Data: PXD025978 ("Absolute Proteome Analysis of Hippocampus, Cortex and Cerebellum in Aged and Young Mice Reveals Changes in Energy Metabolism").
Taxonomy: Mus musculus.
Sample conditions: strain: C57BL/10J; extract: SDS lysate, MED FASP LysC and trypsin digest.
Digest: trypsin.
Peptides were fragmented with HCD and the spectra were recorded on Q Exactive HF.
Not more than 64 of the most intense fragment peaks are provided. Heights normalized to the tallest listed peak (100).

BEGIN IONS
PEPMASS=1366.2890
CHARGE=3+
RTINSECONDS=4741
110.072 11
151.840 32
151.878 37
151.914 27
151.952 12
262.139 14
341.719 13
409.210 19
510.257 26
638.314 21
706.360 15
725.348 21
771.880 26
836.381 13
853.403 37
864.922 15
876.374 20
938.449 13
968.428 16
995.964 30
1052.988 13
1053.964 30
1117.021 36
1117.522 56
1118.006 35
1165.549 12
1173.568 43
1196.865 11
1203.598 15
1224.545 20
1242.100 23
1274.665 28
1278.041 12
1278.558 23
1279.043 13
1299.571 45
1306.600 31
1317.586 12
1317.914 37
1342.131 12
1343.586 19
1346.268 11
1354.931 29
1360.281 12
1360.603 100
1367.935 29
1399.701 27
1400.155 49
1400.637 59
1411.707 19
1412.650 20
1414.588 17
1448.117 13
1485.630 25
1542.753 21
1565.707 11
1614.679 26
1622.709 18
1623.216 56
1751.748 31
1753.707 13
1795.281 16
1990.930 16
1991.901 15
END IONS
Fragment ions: y2 +DK 262.139; y3 +F 409.210; y4 +T 510.257; y6 +GA 638.314; y7 +S 725.348; y8 +Q 853.403; y9 +D 968.428; y12 +TTE 1299.571; y13 +D 1414.588; y14 +A 1485.630; y15 +E 1614.679; y16 +H 1751.748; y16(2+) 876.374; y19(2+) +NQI 1053.964; y22(2+) +WFD 1278.041; y23(2+) +M 1343.586; b11 1203.598; b12 +A 1274.665; b13 +H 1411.707; b13(2+) 706.360; b14 +M 1542.753; b14(2+) 771.880; b15(2+) +W 864.922; b16(2+) +F 938.449; b17 +D 1990.930; b17(2+) 995.964; b18(2+) +N 1052.988; b19(2+) +Q 1117.021; b20(2+) +I 1173.568; b21(2+) +H 1242.100; b22(2+) +E 1306.600; b23(2+) +A 1342.131; b28(2+) 1622.709; y8-NH3 836.381; precursor-H2O(3+) 1360.281; precursor-NH3(3+) 1360.603; imm. H 110.072; b19(2+) M+1 1117.522; b28(2+) M+1 1623.216
Suggested sequence: TGTLTQNRMTVAHMWFDNQIHEADTTEDQSGATFDK (confidence 99%)
Chemical formula: C173H262N50O62S2
Calculated mass: 4095.8327 Da
Explained intensity: 64%
Neutral mass: 4095.845 Da
Order taken from the database: T1-V11, T25-E27, G31-A32, D35-K36